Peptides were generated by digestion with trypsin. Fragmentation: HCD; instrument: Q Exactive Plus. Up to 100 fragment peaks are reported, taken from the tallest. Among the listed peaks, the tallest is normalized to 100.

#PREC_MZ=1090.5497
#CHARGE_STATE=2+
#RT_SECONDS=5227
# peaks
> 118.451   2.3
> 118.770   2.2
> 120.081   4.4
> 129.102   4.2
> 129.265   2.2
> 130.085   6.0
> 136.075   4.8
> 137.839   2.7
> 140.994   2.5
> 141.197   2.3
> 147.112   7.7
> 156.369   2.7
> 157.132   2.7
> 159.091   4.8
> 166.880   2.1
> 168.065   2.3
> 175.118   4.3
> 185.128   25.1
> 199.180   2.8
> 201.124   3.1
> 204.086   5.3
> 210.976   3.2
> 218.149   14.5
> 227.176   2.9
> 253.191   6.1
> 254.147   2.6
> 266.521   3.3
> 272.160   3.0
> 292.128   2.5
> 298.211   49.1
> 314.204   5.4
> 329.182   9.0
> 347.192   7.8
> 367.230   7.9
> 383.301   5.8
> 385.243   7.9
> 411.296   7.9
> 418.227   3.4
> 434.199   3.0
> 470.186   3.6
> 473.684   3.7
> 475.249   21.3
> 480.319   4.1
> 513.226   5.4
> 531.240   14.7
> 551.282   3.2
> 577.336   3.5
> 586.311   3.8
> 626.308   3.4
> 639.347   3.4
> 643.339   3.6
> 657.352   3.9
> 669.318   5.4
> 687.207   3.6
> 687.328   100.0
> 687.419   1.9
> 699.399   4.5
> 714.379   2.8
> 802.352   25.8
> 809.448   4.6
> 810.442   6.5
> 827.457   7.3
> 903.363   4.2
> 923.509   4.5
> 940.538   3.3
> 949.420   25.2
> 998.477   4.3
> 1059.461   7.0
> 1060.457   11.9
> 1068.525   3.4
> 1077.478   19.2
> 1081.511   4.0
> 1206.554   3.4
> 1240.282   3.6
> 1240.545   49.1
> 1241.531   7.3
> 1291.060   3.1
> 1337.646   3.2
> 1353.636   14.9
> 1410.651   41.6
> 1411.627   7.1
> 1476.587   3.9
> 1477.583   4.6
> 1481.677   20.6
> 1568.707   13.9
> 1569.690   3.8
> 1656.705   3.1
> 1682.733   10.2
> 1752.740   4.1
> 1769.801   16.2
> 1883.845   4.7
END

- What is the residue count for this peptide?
  The peptide has 21 residues.

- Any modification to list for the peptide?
  No, none.

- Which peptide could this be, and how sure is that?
  #1 LALLSNSAGLYQFDPDGAEAK - 0.99

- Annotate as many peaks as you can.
  y1	147.112
y2	218.149
y3	347.192
y4	418.227
y5	475.249
y7	687.328
y8	802.352
y9	949.420
y10	1077.478
y11	1240.545
y12	1353.636
y13	1410.651
y14	1481.677
y15	1568.707
y16	1682.733
y17	1769.801
y19²⁺	998.477
b2	185.128
b3	298.211
b4	411.296
b7	699.399
b9	827.457
b10	940.538
y1-H2O	129.102
y1-NH3	130.085
y2-NH3	201.124
y3-H2O	329.182
y7-H2O	669.318
y10-H2O	1059.461
y10-NH3	1060.457
y17-NH3	1752.740
b5-H2O	480.319
b9-H2O	809.448
b9-NH3	810.442
b10-NH3	923.509
a2	157.132
a4	383.301
internal LL-CO	199.180
internal LL	227.176
internal YQ	292.128
internal LLS	314.204
internal ALLS	385.243
internal PDGAE	470.186
immonium F	120.081
immonium Y	136.075